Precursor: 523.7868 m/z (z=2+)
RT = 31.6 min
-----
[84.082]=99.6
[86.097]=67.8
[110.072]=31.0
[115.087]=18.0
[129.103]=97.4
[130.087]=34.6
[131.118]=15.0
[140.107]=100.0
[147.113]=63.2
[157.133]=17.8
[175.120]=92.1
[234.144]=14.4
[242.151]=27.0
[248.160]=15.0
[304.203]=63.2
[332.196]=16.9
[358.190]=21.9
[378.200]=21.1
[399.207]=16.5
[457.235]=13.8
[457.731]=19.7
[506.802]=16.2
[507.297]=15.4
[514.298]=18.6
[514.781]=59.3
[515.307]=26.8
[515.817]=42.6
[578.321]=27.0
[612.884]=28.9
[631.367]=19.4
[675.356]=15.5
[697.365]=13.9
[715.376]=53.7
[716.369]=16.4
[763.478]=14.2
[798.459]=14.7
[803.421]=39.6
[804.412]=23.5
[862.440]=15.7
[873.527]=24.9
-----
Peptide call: K[+56.0262]FHTVSGSK, 90%
Theoretical neutral mass: 1045.5556 Da
Matched intensity: 48%
Bonds covered: 6 of 8
Taxon: Homo sapiens
Measured neutral mass: 1045.559 Da
Stretches of unproven order: T4-V5, S6-G7
Matched peaks:
ion	m/z
y1	147.113
y2	234.144
y4	378.200
y6	578.321
y7	715.376
y7++	358.190
y8	862.440
b2	332.196
y1-H2O	129.103
y1-NH3	130.087
y7-H2O	697.365
a1	157.133
a2	304.203
p-H2O++	514.781
K-NH3 immonium	84.082
H immonium	110.072

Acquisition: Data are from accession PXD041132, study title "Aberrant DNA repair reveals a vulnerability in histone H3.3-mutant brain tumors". The sample was taken from Homo sapiens. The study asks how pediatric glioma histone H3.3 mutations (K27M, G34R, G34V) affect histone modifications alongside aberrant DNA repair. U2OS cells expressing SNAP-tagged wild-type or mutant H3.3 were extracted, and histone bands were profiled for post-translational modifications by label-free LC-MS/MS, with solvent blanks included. Sample details: strain: U2OS; material: cells (histone gel bands from total extract). Protease used: trypsin. Spectra were acquired by HCD fragmentation; the instrument was Q Exactive HF.